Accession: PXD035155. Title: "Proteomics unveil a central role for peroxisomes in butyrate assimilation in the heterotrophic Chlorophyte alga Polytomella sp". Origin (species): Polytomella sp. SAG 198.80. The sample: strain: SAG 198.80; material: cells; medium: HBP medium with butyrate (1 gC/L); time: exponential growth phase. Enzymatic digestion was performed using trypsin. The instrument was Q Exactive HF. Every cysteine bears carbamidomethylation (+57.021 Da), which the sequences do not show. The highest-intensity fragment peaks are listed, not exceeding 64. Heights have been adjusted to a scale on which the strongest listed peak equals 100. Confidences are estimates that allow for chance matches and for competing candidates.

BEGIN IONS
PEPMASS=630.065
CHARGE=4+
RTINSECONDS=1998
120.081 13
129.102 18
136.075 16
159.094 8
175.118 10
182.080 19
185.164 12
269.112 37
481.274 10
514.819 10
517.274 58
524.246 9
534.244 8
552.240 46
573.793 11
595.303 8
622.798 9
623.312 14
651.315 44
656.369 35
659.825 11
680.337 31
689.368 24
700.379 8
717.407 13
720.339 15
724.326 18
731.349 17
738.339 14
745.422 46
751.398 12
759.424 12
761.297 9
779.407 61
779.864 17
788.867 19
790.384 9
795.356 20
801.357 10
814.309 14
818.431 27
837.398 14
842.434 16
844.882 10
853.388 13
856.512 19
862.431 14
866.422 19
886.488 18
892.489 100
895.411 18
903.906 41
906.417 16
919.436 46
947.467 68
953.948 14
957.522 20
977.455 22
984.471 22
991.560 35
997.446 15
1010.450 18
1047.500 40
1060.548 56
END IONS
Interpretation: VAAGLLSVTEEEEELEEEEKKR (prob. 90%)
Modifications: none; Theoretical neutral mass: 2516.2494 Da; Matched intensity: 22%; Observed mass: 2516.231 Da; Residues the ladder does not order: V1-V8, E17-K21
Annotated peaks:
- y1, 175.12
- y6, 818.43
- y7, 947.47
- y8, 1060.55
- y9(2+), 595.30
- y10(2+), 659.83
- y12(2+), 788.87
- y13(2+), 853.39
- y14(2+), 903.91
- y10-17(2+), 651.32
- y12-18(2+), 779.86
- y13-17(2+), 844.88